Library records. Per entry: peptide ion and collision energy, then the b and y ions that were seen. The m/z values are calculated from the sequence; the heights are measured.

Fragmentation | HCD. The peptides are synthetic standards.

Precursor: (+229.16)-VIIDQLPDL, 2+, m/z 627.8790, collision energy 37
<pre>
798.492 : 100 b5+
344.182 : 78 y3+
670.434 : 69 b4+
442.323 : 37 b2+
911.576 : 25 b6+
555.407 : 23 b3+
329.239 : 22 b1+
247.129 : 13 y2+
457.266 : 3 y4+
132.102 : 2 y1+
1123.656 : 1 b8+
</pre>

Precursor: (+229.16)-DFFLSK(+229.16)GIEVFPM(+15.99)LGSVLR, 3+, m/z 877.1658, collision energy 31
<pre>
748.432 : 100 b9++
797.966 : 100 b10++
683.910 : 50 b8++
888.497 : 50 y8+
175.119 : 25 y1+
345.197 : 25 b1+
598.858 : 25 b6++
627.368 : 25 b7++
</pre>

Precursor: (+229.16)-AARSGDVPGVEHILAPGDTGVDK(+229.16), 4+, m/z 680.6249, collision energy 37
<pre>
634.843 : 100 b11++
469.251 : 73 b12+++
703.373 : 41 b12++
376.276 : 24 y1+
491.303 : 17 y2+
570.322 : 17 b10++
1017.541 : 17 y8+
509.274 : 15 y8++
394.217 : 12 b6++
506.946 : 11 b13+++
647.393 : 11 y4+
748.440 : 9 y5+
520.788 : 8 b9++
759.915 : 7 b13++
920.489 : 5 y7+
544.640 : 4 b14+++
590.371 : 4 y3+
787.426 : 4 b6+
816.457 : 4 b14++
1088.578 : 4 y9+
1268.680 : 4 b11+
443.751 : 3 b7++
544.793 : 3 y9++
863.467 : 3 y6+
568.319 : 2 b15+++
851.976 : 2 b15++
886.494 : 2 b7+
1201.663 : 2 y10+
</pre>

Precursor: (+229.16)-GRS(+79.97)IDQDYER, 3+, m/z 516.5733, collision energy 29
<pre>
419.705 : 100 b5++
467.225 : 49 y3+
175.119 : 45 y1+
305.649 : 44 b3++
710.310 : 43 y5+
541.247 : 40 b7++
222.150 : 15 b2++
582.252 : 14 y4+
687.300 : 13 b9++
825.337 : 13 y6+
938.421 : 8 y7+
622.779 : 6 b8++
304.162 : 4 y2+
413.172 : 2 y6++
443.293 : 1 b2+
</pre>

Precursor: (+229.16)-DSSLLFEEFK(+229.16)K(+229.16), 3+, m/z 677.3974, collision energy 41
<pre>
632.345 : 100 b4+
745.429 : 91 b5+
519.261 : 69 b3+
376.276 : 61 y1+
345.197 : 58 b1+
892.498 : 36 b6+
1021.540 : 33 b7+
505.326 : 29 y4++
1150.583 : 29 b8+
440.805 : 28 y3++
432.229 : 26 b2+
1285.756 : 25 y6+
643.381 : 23 y6++
1138.687 : 19 y5+
880.602 : 17 y3+
1009.645 : 17 y4+
699.924 : 16 y7++
733.534 : 16 y2+
843.498 : 16 y10++
827.958 : 12 b10++
569.847 : 11 y5++
1398.840 : 10 y7+
1297.651 : 9 b9+
799.982 : 8 y9++
756.466 : 7 y8++
367.270 : 6 y2++
</pre>

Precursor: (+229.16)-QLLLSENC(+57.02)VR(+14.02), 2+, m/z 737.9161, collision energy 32
<pre>
358.229 : 100 b1+
471.313 : 65 b2+
189.135 : 62 y1+
584.397 : 60 b3+
697.481 : 47 b4+
778.351 : 34 y6+
891.435 : 27 y7+
562.277 : 26 y4+
1004.519 : 26 y8+
1117.603 : 26 y9+
913.556 : 14 b6+
784.513 : 13 b5+
288.203 : 8 y2+
1187.629 : 8 b8+
691.319 : 7 y5+
1027.599 : 7 b7+
1286.698 : 7 b9+
448.234 : 3 y3+
</pre>

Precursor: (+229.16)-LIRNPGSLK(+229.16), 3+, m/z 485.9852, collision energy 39
<pre>
306.723 : 100 b3++
376.276 : 94 y1+
363.745 : 50 b4++
343.254 : 46 b1+
730.466 : 43 y5+
489.360 : 39 y2+
633.413 : 39 y4+
576.392 : 35 y3+
456.338 : 30 b2+
365.737 : 29 y5++
557.351 : 16 y8++
484.298 : 15 b7++
440.782 : 7 b6++
612.439 : 7 b3+
844.509 : 7 y6+
500.809 : 6 y7++
540.840 : 6 b8++
726.482 : 4 b4+
245.184 : 2 y2++
412.271 : 2 b5++
967.589 : 2 b7+
422.758 : 1 y6++
1080.673 : 1 b8+
</pre>

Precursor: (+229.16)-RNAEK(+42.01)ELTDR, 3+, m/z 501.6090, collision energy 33
<pre>
175.119 : 100 y1+
504.278 : 19 y4+
500.275 : 16 b6++
391.194 : 13 y3+
350.701 : 12 b4++
633.320 : 10 y5+
700.394 : 9 b4+
250.661 : 7 b2++
435.753 : 7 b5++
664.854 : 7 b9++
193.639 : 6 b1++
290.146 : 5 y2+
556.817 : 5 b7++
803.426 : 5 y6+
286.179 : 3 b3++
402.217 : 2 y6++
607.341 : 2 b8++
252.642 : 1 y4++
386.271 : 1 b1+
</pre>

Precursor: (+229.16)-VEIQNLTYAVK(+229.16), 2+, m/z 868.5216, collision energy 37
<pre>
458.281 : 100 b2+
376.276 : 67 y1+
813.467 : 42 b5+
329.239 : 40 b1+
571.365 : 36 b3+
699.424 : 35 b4+
546.381 : 33 y3+
475.344 : 32 y2+
810.492 : 26 y5+
709.445 : 25 y4+
926.551 : 22 b6+
1027.599 : 17 b7+
1261.699 : 12 b9+
1037.619 : 11 y7+
923.576 : 10 y6+
1165.678 : 9 y8+
1190.662 : 8 b8+
1407.804 : 6 y10+
1278.762 : 5 y9+
1360.767 : 5 b10+
</pre>

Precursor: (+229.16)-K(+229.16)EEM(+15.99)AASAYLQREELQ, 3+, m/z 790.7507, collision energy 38
<pre>
423.260 : 100 b3++
358.739 : 47 b2++
1236.622 : 43 y10+
147.076 : 42 y1+
915.489 : 35 y7+
646.850 : 33 b8++
1078.553 : 31 y8+
1149.590 : 30 y9+
728.381 : 28 b9++
532.297 : 23 b5++
611.331 : 22 b7++
674.347 : 22 y5+
567.815 : 21 b6++
802.405 : 21 y6+
1307.659 : 21 y11+
496.778 : 20 b4++
260.160 : 17 y2+
294.218 : 16 b1++
1378.696 : 15 y12+
845.513 : 14 b3+
587.428 : 6 b1+
784.923 : 5 b10++
716.471 : 3 b2+
</pre>

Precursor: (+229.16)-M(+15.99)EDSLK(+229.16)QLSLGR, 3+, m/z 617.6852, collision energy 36
<pre>
615.890 : 100 y9++
175.119 : 27 y1+
673.399 : 27 y6+
737.925 : 27 y11++
432.257 : 9 y4+
545.341 : 9 y5+
572.374 : 9 y8++
589.828 : 9 b6++
</pre>